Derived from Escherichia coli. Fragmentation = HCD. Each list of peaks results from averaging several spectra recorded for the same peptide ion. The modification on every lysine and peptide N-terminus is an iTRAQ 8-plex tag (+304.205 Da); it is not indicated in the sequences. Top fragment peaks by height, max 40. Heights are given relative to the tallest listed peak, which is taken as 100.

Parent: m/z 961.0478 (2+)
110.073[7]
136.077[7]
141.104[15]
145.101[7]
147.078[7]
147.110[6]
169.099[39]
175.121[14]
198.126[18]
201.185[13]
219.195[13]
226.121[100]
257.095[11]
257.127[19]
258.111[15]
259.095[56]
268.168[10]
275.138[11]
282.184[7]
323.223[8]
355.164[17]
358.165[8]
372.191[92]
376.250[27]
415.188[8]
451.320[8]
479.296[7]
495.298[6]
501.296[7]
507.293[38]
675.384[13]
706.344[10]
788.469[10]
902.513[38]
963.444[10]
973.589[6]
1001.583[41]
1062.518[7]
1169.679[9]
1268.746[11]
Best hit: AMPALNVPAVPAIPQQ
Certainty: 99%
Formula: C80[13C]7H145N22[15N]O23S
Monoisotopic mass: 1920.0810 Da
Intensity explained: 74%
Bonds covered: 11 of 15
Source protein: Protein YdgA (ydgA, P77804)
Protein positions: 487-502
Order not shown by the fragments: P3-A4, P8-A9, P11-I13
Assigned peaks:
110.073[7] [?]
136.077[7] [?]
141.104[15] [int(PA-CO)]
145.101[7] [?]
147.078[7] [y1]
147.110[6] [?]
169.099[39] [int(PA)]
175.121[14] [?]
198.126[18] [int(PQ-CO)]
201.185[13] [?]
219.195[13] [?]
226.121[100] [int(PQ)]
257.095[11] [?]
257.127[19] [y2-H2O]
258.111[15] [y2-NH3]
259.095[56] [?]
268.168[10] [int(VPA)]
275.138[11] [y2]
282.184[7] [int(PAL)]
323.223[8] [?]
355.164[17] [y3-NH3]
358.165[8] [?]
372.191[92] [y3]
376.250[27] [b1]
415.188[8] [?]
451.320[8] [?]
479.296[7] [a2]
495.298[6] [int(PALNV)]
501.296[7] [?]
507.293[38] [b2]
675.384[13] [b4]
706.344[10] [?]
788.469[10] [b5]
902.513[38] [b6]
963.444[10] [?]
973.589[6] [a7]
1001.583[41] [b7]
1062.518[7] [?]
1169.679[9] [b9]
1268.746[11] [b10]